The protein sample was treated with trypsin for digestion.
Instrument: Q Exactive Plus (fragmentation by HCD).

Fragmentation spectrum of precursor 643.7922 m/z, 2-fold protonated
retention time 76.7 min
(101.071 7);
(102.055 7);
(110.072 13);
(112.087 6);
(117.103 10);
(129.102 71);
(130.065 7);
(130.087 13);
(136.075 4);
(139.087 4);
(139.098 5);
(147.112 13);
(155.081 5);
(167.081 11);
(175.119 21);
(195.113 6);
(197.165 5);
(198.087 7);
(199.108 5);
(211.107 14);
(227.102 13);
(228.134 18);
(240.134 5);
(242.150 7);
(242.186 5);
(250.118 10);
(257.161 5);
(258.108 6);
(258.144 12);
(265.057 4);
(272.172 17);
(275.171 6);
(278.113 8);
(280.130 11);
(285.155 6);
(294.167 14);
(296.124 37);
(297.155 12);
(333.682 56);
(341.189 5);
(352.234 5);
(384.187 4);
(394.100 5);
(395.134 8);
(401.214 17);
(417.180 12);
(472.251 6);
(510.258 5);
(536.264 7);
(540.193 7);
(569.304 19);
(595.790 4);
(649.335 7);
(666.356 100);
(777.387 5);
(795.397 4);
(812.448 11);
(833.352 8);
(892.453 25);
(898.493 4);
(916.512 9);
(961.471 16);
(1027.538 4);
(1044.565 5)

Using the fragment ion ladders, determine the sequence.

Precursor m/z 643.7922, charge 2+, neutral mass 1285.570 Da.

y ladder, starting at 19.018 for water plus a proton, read from the C-terminus:
y1 175.119: +156.101 = R
y3 401.214: +226.095 = a mass that would fit E + P
y4 472.251: +71.037 = A
y5 569.304: +97.053 = P
y6 666.356: +97.052 = P
y7 795.397: +129.041 = E
y8 892.453: +97.056 = P
From the last y ion to the intact peptide (MH+): 394.12 = an open gap

b ladder as read from the N-terminus, with a proton (1.007) as the base:
b2 228.134: +227.127 = a mass that would fit A + R, or L/I + N, or Q + V
b3 395.134: +167.000 = S(+79.97)

Sequence with mass gaps: <227.127>S(ph)PEPPA<226.095>R.

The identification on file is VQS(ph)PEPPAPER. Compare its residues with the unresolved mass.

227.127 = VQ (calculated 227.127)
226.095 = PE (calculated 226.095)
Its calculated mass is 1285.570 Da, and the precursor gives 1285.570.

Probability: 0.99
Fragment ions: 101.071: Imm-Q, 102.055: Imm-E, 112.087: Imm-R-NH3, 175.119: y1, 195.113: internal-PP, 199.108: internal-PE-CO, 211.107: b2-NH3, 227.102: internal-PE, 228.134: b2, 265.057: internal-S(ph)P, 285.155: y5++, 297.155: b3-H3PO4, 333.682: y6++, 384.187: y3-NH3, 394.100: internal-S(ph)PE, 395.134: b3, 401.214: y3, 472.251: y4, 569.304: y5, 649.335: y6-NH3, 666.356: y6, 777.387: y7-H2O, 795.397: y7, 892.453: y8, 961.471: y9-H3PO4